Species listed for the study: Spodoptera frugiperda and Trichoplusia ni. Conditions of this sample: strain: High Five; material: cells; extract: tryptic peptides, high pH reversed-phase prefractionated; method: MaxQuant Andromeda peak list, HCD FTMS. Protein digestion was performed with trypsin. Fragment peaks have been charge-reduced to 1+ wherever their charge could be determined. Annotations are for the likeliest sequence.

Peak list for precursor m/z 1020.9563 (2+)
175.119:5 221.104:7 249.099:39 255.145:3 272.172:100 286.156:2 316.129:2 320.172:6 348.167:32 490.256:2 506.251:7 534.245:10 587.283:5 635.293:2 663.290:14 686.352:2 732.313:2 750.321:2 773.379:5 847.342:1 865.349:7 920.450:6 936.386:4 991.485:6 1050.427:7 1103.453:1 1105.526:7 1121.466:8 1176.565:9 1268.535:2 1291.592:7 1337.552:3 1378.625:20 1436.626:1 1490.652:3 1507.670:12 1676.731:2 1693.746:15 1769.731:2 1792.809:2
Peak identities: 272.17 = y2+; 249.10 = b2+; 348.17 = b3+; 1378.63 = y13+; 1693.75 = y15+; 663.29 = b5+; 1507.67 = y14+; 534.25 = b4+; 1176.57 = y11+; 1121.47 = b10+; 1105.53 = y10+; 506.25 = a4+; 865.35 = b7+; 221.10 = a2+; 1291.59 = y12+; 1050.43 = b9+; 920.45 = y8+; 320.17 = a3+; 991.49 = y9+; 175.12 = y1+; 773.38 = y7+; 587.28 = y5+; 936.39 = b8+; 255.15 = y2-NH3+; 1337.55 = b12-H2O+; 1490.65 = y14-NH3+; 750.32 = b6+; 732.31 = b6-H2O+; 1792.81 = y16+; 1268.54 = b11+; 316.13 = internal WE; 1769.73 = b16+; 686.35 = y6+; 1676.73 = y15-NH3+; 286.16 = internal VW; 635.29 = a5+; 1103.45 = b10-H2O+; 1436.63 = b13-H2O+; 847.34 = b7-H2O+
First choice: [Gln->pyro-Glu]-QHVWESDANAFSVAEDPR
Confidence: 0.99
Mods: cyclisation to pyroglutamate on the N-terminus; Chemical formula: C89H125N25O31; Theoretical neutral mass: 2039.8973 Da; Mass error: +0.3 ppm; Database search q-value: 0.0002; From protein: Endoplasmin (LOC113506484, A0A7E5WWA9); Position in protein: 225-242; Organism: Trichoplusia ni; Precursor neutral mass: 2039.898 Da; Order not fixed by the main ion series: Q1-H2, A14-D16